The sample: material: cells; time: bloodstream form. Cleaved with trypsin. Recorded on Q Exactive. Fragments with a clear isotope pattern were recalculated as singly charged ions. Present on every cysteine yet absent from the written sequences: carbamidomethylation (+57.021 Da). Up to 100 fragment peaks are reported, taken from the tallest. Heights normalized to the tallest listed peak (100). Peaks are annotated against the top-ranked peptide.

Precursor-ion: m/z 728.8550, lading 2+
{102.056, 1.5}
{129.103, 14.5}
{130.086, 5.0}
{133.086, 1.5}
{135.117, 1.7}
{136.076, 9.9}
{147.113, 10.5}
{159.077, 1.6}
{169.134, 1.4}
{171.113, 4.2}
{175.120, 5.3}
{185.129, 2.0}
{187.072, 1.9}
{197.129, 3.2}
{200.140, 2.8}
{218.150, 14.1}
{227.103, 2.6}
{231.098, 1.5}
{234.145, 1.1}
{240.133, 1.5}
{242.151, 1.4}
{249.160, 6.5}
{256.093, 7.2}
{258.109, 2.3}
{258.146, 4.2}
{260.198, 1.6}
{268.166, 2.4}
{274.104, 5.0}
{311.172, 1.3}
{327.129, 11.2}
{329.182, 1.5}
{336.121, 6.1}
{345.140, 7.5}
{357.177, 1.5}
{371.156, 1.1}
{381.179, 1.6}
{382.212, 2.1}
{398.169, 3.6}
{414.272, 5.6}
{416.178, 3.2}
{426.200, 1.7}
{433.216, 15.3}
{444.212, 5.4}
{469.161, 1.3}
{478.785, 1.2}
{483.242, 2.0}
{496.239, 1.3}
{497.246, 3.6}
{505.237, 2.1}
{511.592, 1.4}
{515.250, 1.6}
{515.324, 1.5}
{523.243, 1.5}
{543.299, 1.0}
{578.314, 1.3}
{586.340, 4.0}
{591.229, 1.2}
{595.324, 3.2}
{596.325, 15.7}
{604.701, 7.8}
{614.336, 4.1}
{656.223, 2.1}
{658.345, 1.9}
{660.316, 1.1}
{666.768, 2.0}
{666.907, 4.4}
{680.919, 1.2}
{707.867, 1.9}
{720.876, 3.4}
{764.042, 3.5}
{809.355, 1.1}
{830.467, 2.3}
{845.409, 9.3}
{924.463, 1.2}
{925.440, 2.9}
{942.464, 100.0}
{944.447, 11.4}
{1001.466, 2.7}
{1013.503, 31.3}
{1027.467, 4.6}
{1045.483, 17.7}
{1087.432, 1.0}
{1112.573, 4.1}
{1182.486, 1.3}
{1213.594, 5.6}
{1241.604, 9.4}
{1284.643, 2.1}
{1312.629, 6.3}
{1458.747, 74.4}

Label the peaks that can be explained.
| m/z | ion |
|---|---|
| 175.120 | y1 |
| 433.216 | y4 |
| 845.409 | y8 |
| 942.464 | y9 |
| 1013.503 | y10 |
| 1112.573 | y11 |
| 187.072 | b2 |
| 274.104 | b3 |
| 345.140 | b4 |
| 444.212 | b5 |
| 515.250 | b6 |
| 924.463 | y9-H2O |
| 925.440 | y9-NH3 |
| 256.093 | b3-H2O |
| 327.129 | b4-H2O |
| 426.200 | b5-H2O |
| 159.077 | a2 |
| 240.133 | internal SAV-H2O |
| 242.151 | internal AVA |
| 258.146 | internal SAV |
| 268.166 | internal VAP |
| 329.182 | internal SAVA |

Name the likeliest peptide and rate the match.
1) ADSAVAPPTVDGSNR (0.99)

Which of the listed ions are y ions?
y1, y4, y8, y9, y10 and y11.

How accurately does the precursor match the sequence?
m/z calculated: 728.8550. Resulting error: 0.0 ppm.